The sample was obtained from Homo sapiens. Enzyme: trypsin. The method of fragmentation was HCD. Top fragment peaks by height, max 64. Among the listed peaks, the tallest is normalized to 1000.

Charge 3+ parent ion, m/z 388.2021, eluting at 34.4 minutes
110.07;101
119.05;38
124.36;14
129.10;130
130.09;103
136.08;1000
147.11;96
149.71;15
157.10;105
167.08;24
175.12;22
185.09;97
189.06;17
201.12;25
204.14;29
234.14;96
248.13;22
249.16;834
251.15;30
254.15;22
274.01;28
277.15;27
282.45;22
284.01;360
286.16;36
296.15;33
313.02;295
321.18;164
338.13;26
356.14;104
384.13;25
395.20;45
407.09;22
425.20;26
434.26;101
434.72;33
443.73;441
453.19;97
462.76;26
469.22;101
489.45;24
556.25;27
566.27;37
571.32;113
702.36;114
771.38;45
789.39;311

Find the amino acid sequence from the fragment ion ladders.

The precursor sits at m/z 388.2021 with charge 3+, so the neutral mass is 1161.584 Da.

The y series is read from the C-terminus and starts from water plus a proton (19.018):
y1 147.11: +128.09 = K
y2 234.14: +87.03 = S
y3 321.18: +87.04 = S
y4 434.26: +113.08 = L/I
y5 571.32: +137.06 = H
y6 702.36: +131.04 = M
y7 789.39: +87.03 = S
Last y ion to whole peptide (MH+): 373.20 = an unread stretch

Partial sequence: [373.20 Da]SMHLSSK. Any L could be I.

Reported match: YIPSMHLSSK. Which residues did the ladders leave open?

YIP accounts for the 373.20 gap (calc. 373.200).
Its calculated mass is 1161.585 Da, and the precursor gives 1161.584.

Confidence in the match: 99%
Ions assigned:
| m/z | ion |
|---|---|
| 147.11 | y1 |
| 234.14 | y2 |
| 321.18 | y3 |
| 434.26 | y4 |
| 571.32 | y5 |
| 286.16 | y5++ |
| 702.36 | y6 |
| 789.39 | y7 |
| 395.20 | y7++ |
| 443.73 | y8++ |
| 296.15 | y8+++ |
| 277.15 | b2 |
| 129.10 | y1-H2O |
| 130.09 | y1-NH3 |
| 771.38 | y7-H2O |
| 434.72 | y8-H2O++ |
| 249.16 | a2 |
| 157.10 | int. PS-CO |
| 167.08 | int. PS-H2O |
| 185.09 | int. PS |
| 201.12 | int. LS |
| 251.15 | int. HL |
| 338.13 | int. SMH-H2O |
| 356.14 | int. SMH |
| 453.19 | int. PSMH |
| 469.22 | int. SMHL |
| 566.27 | int. PSMHL |
| 110.07 | H immonium |
| 136.08 | Y immonium |